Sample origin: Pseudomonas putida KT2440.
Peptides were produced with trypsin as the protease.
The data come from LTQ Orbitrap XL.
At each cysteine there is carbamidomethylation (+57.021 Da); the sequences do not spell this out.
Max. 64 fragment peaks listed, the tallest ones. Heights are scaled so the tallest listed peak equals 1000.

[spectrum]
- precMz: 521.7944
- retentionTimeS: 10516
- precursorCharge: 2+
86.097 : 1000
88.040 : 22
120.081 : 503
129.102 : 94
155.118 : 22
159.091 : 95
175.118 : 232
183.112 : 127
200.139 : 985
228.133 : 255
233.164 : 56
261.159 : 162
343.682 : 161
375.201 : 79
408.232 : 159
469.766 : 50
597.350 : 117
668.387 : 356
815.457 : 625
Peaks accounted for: {"175.12": "y1 +R", "597.35": "y4 +FFK", "668.39": "y5 +A", "815.46": "y6 +F", "408.23": "y6++", "228.13": "b2 +NL", "375.20": "b3 +F", "200.14": "a2", "233.16": "internal-LF-CO", "261.16": "internal-LF", "86.10": "imm. L/I", "120.08": "imm. F"}
Call: NLFAFFKR (99%)
Monoisotopic mass: 1041.5760 Da | Precursor error: -1.7 ppm | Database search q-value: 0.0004 | Source protein: Probable protein kinase UbiB (ubiB, A5WA47) | Residues: 329-336 | Species: Pseudomonas putida